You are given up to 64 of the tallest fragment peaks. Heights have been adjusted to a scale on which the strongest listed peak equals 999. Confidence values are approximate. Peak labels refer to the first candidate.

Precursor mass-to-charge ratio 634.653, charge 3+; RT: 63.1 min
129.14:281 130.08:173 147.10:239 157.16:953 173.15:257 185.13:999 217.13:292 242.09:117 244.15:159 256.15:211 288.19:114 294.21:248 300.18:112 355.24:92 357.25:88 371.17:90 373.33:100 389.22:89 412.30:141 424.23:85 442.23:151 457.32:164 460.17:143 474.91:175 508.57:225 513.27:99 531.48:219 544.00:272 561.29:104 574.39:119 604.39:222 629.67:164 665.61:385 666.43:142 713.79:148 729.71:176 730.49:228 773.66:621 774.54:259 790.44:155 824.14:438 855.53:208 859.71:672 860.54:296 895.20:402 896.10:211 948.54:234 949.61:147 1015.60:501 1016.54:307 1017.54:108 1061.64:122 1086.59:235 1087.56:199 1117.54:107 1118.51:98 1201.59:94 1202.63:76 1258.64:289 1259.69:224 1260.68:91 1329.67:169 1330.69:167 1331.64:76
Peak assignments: 147.10 is y1 +K | 294.21 is y2 +F | 457.32 is y3 +Y | 604.39 is y4 +F | 1015.60 is y7 +PWK | 1086.59 is y8 +A | 544.00 is y8²⁺ | 1201.59 is y9 +D | 1258.64 is y10 +G | 1329.67 is y11 +A | 665.61 is y11²⁺ | 773.66 is y13²⁺ +SE | 824.14 is y14²⁺ +T | 859.71 is y15²⁺ +A | 895.20 is y16²⁺ +A | 185.13 is b2 +LA | 256.15 is b3 +A | 357.25 is b4 +T | 129.14 is y1-H2O | 157.16 is a2 | 1016.54 is y7 iso1 | 1087.56 is y8 iso1 | 1202.63 is y9 iso1 | 1259.69 is y10 iso1 | 1330.69 is y11 iso1
Shortlist:
  LAATSEAGDAPWKFYFK (0.99)
Modified residues: none; Calculated mass: 1900.9359 Da; Source protein: Unconventional myosin-X (Myo10, F8VQB6); Location: 1775-1791; Protein's organism: Mus musculus; Precursor neutral mass: 1900.937 Da; Residues the ladder does not order: S5-E6, P11-K13

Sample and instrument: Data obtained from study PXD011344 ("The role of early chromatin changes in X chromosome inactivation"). The sample comes from Mus musculus. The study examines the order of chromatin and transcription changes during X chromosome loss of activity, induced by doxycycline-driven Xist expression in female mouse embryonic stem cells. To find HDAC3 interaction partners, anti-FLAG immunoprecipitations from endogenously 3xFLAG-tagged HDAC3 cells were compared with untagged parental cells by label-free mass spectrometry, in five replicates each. Recorded for this sample: strain: TX1072 female embryonic stem cell line or derived clone; material: embryonic stem cell nuclear extract; extract: anti-FLAG immunoprecipitation, on-bead digest. The sample was digested using trypsin. The measurements used Orbitrap Fusion as the mass spectrometer and HCD for fragmentation. The fragment scans are low resolution (about ±0.5 m/z).